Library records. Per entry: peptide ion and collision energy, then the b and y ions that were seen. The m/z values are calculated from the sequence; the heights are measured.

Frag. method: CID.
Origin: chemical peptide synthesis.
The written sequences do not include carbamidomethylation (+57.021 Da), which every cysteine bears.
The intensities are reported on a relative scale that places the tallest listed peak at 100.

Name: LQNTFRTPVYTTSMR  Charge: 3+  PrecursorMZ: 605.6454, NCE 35
242.150	10	b_2
298.147	1	y_5++
356.193	3	b_3
379.679	3	y_6++
380.709	1	b_6++
393.191	3	y_3
429.213	1	y_7++
431.233	3	b_7++
457.241	3	b_4
477.739	4	y_8++
479.759	1	b_8++
494.239	6	y_4
528.263	2	y_9++
529.293	10	b_9++
595.287	10	y_5
661.349	3	b_11++
679.848	12	y_11++
711.872	2	b_12++
730.372	11	y_12++
755.388	2	b_13++
758.350	13	y_6
760.410	2	b_6
787.393	100	y_13++
851.422	5	y_14++
857.419	2	y_7
861.458	3	b_7
954.471	3	y_8
1057.579	3	b_9

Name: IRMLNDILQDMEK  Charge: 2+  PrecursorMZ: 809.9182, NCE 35
270.192	2	b_2
276.155	6	y_2
372.197	2	b_6++
401.233	3	b_3
407.196	40	y_3
428.739	2	b_7++
485.281	3	b_8++
496.242	2	y_8++
514.317	6	b_4
522.223	21	y_4
549.310	2	b_9++
553.263	3	y_9++
606.824	9	b_10++
609.805	4	y_10++
628.360	11	b_5
650.281	22	y_5
672.344	6	b_11++
675.326	13	y_11++
736.865	4	b_12++
743.387	100	b_6
753.376	18	y_12++
763.365	29	y_6
856.471	41	b_7
876.450	72	y_7
969.555	50	b_8
991.477	8	y_8
1097.614	42	b_9
1105.519	8	y_9
1212.641	80	b_10
1218.604	3	y_10
1343.681	24	b_11
1349.644	16	y_11
1472.724	41	b_12

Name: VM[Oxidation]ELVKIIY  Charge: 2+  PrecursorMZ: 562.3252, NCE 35
182.081	29	y_1
247.111	15	b_2
295.165	19	y_2
358.704	3	b_6++
374.752	3	y_6++
376.154	11	b_3
408.249	4	y_3
415.246	23	b_7++
439.273	4	y_7++
471.788	60	b_8++
489.238	24	b_4
512.791	15	y_8++
536.344	28	y_4
588.306	39	b_5
635.413	20	y_5
716.401	11	b_6
748.497	16	y_6
829.485	77	b_7
877.539	47	y_7
942.569	100	b_8
1024.575	1	y_8

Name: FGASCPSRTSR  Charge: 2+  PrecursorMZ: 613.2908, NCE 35
175.119	13	y_1
205.097	55	b_2
262.151	23	y_2
276.134	29	b_3
303.670	3	y_5++
352.196	35	y_6++
363.199	65	y_3
432.195	52	b_8++
475.727	45	y_8++
482.719	10	b_9++
511.246	52	y_9++
519.300	10	y_4
523.197	45	b_5
526.235	23	b_10++
539.757	35	y_10++
606.332	23	y_5
620.250	6	b_6
703.385	65	y_6
707.282	13	b_7
863.383	45	b_8
950.447	13	y_8
964.431	16	b_9
1021.484	6	y_9
1051.463	100	b_10
1078.506	3	y_10

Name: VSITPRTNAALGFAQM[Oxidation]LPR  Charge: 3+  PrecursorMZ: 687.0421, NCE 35
272.172	33	y_2
300.192	3	b_3
327.700	1	b_6++
330.679	3	y_5++
366.197	3	y_6++
385.256	17	y_3
401.239	6	b_4
435.246	1	b_8++
439.731	9	y_7++
468.242	9	y_8++
470.764	3	b_9++
498.292	2	b_5
506.283	7	b_10++
524.784	8	y_9++
532.291	19	y_4
560.303	4	y_10++
562.825	11	b_11++
591.336	17	b_12++
595.821	4	y_11++
652.843	3	y_12++
660.350	34	y_5
664.870	19	b_13++
700.388	9	b_14++
703.366	1	y_13++
731.387	28	y_6
755.441	5	b_7
764.418	17	b_15++
781.417	3	y_14++
829.943	16	y_15++
837.935	33	b_16++
869.484	2	b_8
878.455	14	y_7
880.467	20	y_16++
894.477	100	b_17++
935.477	25	y_8
937.009	17	y_17++
940.521	3	b_9
943.004	3	b_18++
980.525	3	y_18++
1011.558	9	b_10
1048.561	4	y_9
1124.642	6	b_11
1181.664	6	b_12

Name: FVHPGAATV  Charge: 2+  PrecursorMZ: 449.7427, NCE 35
219.134	41	y_2
247.144	11	b_2
290.171	6	y_3
340.679	2	b_7++
384.203	42	b_3
391.203	100	b_8++
418.230	11	y_5
515.282	39	y_6
538.277	3	b_5
609.314	19	b_6
652.341	20	y_7
680.352	58	b_7
781.399	96	b_8

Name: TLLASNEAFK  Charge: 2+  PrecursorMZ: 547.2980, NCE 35
215.139	46	b_2
294.181	4	y_2
328.223	23	b_3
365.218	2	y_3
399.260	11	b_4
440.232	28	y_8++
486.292	3	b_5
494.261	3	y_4
496.774	3	y_9++
600.335	1	b_6
608.304	8	y_5
695.336	29	y_6
729.378	2	b_7
766.373	52	y_7
800.415	4	b_8
879.457	100	y_8
947.483	10	b_9

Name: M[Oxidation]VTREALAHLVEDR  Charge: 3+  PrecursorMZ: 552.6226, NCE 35
175.119	14	y_1
290.146	36	y_2
352.673	6	b_6++
384.704	53	y_6++
409.215	11	b_7++
419.188	17	y_3
420.222	17	y_7++
444.734	8	b_8++
476.764	11	y_8++
504.260	8	b_4
512.283	17	y_9++
513.263	64	b_9++
518.257	100	y_4
569.805	44	b_10++
576.804	6	y_10++
619.340	22	b_11++
631.341	94	y_5
633.302	28	b_5
654.855	3	y_11++
683.861	33	b_12++
704.340	17	b_6
705.378	14	y_12++
741.375	61	b_13++
754.913	6	y_13++
768.400	22	y_6
817.424	22	b_7
839.437	8	y_7
888.461	75	b_8

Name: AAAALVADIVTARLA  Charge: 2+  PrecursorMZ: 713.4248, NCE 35
359.240	6	y_3
398.240	3	b_5
430.277	4	y_4
497.308	4	b_6
531.325	7	y_5
568.345	3	b_7
612.359	100	b_13++
630.393	3	y_6
668.901	34	b_14++
683.372	2	b_8
796.456	5	b_9
858.504	3	y_8
895.525	12	b_10
929.541	4	y_9
996.572	5	b_11
1028.610	2	y_10
1067.609	4	b_12
1223.711	18	b_13

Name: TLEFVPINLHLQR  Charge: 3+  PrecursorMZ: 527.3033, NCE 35
215.139	8	b_2
344.182	3	b_3
491.250	2	b_4
495.796	15	y_8++
545.330	7	y_9++
590.318	2	b_5
618.864	24	y_10++
683.385	100	y_11++
990.584	1	y_8

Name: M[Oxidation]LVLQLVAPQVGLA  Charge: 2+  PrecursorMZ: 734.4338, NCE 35
260.160	2	y_3
359.229	3	y_4
360.195	6	b_3
473.279	3	b_4
584.340	83	y_6
601.338	11	b_5
655.377	100	y_7
714.422	11	b_6
754.446	6	y_8
813.490	100	b_7
867.530	13	y_9
884.527	81	b_8
995.588	5	y_10
1108.672	6	y_11
1109.639	9	b_10
1208.707	10	b_11
1265.729	6	b_12